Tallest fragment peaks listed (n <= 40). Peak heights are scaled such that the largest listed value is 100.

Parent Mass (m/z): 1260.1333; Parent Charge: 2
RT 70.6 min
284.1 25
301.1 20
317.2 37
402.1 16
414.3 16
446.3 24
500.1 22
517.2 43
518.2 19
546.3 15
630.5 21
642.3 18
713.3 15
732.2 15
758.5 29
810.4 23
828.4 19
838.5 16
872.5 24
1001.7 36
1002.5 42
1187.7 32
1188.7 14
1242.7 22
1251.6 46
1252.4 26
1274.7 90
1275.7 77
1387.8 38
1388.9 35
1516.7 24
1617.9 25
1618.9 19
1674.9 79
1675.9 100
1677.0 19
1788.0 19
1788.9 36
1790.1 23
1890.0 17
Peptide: WNTDNTLGTEISWENKLAEGLK
Assignment confidence: 90%
Next best: none close
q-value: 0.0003; Source protein: Non-selective voltage-gated ion channel VDAC3 (VDAC3, Q9Y277); Position in protein: 75-96; Precursor neutral mass: 2518.252 Da
Peaks accounted for: y3 at 317.2 | y4 at 446.3 | y6 at 630.5 | y7 at 758.5 | y8 at 872.5 | y9 at 1001.7 | y10 at 1187.7 | y11 at 1274.7 | y12 at 1387.8 | y13 at 1516.7 | y14 at 1617.9 | y15 at 1674.9 | y16 at 1788.0 | b2 at 301.1 | b3 at 402.1 | b4 at 517.2 | b6 at 732.2 | b16 at 1890.0 | b2-NH3 at 284.1 | b4-NH3 at 500.1 | b7-NH3 at 828.4 | p-H2O(2+) at 1251.6 | b4 13C at 518.2 | y10 13C at 1188.7 | y11 13C at 1275.7 | y12 13C at 1388.9 | y14 13C at 1618.9 | y15 13C at 1675.9

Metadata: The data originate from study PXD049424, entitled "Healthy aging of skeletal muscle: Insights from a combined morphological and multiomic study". Taxon: Homo sapiens. The protease here was trypsin. The peptide ions were fragmented by HCD; the mass spectrometer was Orbitrap Fusion Lumos. Expect fragment mass errors of up to 0.5 m/z.